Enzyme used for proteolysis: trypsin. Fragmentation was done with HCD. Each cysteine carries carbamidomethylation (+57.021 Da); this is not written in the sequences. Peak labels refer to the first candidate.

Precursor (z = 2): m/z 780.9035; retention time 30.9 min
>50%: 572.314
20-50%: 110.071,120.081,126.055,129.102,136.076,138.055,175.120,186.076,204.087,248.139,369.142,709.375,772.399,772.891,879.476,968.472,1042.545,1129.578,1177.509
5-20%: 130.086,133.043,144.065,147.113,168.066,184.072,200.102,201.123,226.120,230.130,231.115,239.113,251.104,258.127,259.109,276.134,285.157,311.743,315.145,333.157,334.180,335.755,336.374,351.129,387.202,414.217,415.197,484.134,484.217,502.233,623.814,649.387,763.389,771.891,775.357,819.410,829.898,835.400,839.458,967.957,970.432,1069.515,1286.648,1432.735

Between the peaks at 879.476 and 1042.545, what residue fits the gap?
The match is tyrosine (Y): gap 163.069, residue mass 163.063.

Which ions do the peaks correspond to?
mz,ion
175.120,y1
572.314,y6
709.375,y7
879.476,y9
1042.545,y10
1129.578,y11
1432.735,y14
276.134,b2
333.157,b3
258.127,b2-H2O
259.109,b2-NH3
315.145,b3-H2O
414.217,b4-H2O
415.197,b4-NH3
502.233,b5-NH3
835.400,b8-NH3
1069.515,b10-NH3
248.139,a2
771.891,precursor-H2O^2
251.104,internal-SY
110.071,imm H
120.081,imm F
136.076,imm Y

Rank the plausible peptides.
QFGVSYVAHPGGSVR
Confidence: very strong

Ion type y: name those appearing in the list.
y1, y6, y7, y9, y10, y11 and y14.